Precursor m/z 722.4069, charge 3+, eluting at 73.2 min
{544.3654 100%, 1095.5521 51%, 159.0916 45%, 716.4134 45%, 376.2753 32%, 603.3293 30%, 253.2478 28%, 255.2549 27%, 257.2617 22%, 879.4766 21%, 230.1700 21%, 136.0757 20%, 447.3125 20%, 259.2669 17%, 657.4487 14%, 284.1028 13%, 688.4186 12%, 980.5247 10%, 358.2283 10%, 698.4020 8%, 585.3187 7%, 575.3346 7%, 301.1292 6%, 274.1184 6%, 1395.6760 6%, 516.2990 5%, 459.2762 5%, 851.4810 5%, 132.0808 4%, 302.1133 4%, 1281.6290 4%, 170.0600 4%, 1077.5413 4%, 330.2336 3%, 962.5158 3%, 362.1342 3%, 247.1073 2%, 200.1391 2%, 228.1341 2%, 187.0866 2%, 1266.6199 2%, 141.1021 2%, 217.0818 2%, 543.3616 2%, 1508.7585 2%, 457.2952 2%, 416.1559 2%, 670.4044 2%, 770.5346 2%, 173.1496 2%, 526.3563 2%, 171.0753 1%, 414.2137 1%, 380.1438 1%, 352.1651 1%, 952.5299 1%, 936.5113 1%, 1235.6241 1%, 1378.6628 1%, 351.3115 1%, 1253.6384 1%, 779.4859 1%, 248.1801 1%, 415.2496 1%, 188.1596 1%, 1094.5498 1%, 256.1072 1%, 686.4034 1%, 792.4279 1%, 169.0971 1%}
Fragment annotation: 376.2753 is y1 +K(tmt) | 447.3125 is y2 +A | 544.3654 is y3 +P | 657.4487 is y4 +L | 770.5346 is y5 +L | 358.2283 is b1 +(tmt)-Q | 459.2762 is b2 +T | 516.2990 is b3 +G | 603.3293 is b4 +S | 716.4134 is b5 +L | 879.4766 is b6 +Y | 980.5247 is b7 +T | 1095.5521 is b8 +D | 1281.6290 is b9 +W | 1395.6760 is b10 +N | 1508.7585 is b11 +L | 526.3563 is y3-H2O | 585.3187 is b4-H2O | 698.4020 is b5-H2O | 962.5158 is b7-H2O | 1077.5413 is b8-H2O | 330.2336 is a1 | 575.3346 is a4 | 688.4186 is a5 | 851.4810 is a6 | 952.5299 is a7 | 1253.6384 is a9 | 141.1021 is internal PA-CO | 169.0971 is internal PA | 200.1391 is internal NL-CO | 217.0818 is internal TD | 228.1341 is internal NL | 274.1184 is internal DW-CO | 301.1292 is internal WN | 302.1133 is internal DW | 362.1342 is internal YTD-H2O | 380.1438 is internal YTD | 414.2137 is internal WNL | 416.1559 is internal DWN | 136.0757 is Imm-Y | 159.0916 is Imm-W | 230.1700 is intact tag
Proposed sequence: (tmt)-QTGSLYTDWNLLPAK(tmt) - high, 99%
Mods: a TMT 6/10/11-plex tag on the N-terminus and a TMT 6/10/11-plex tag on K15 | Calculated mass: 2164.1934 Da | Precursor mass error: +2.5 ppm | Explained intensity: 78% | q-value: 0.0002 | Protein: Calreticulin (KIW84_064128, A0A9D4WAS3) | Observed mass: 2164.199 Da

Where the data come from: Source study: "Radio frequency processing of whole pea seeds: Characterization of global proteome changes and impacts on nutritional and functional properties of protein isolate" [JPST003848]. The sample was taken from Lathyrus oleraceus subsp. oleraceus. The proteins underwent trypsin digestion. Data acquired on Q Exactive.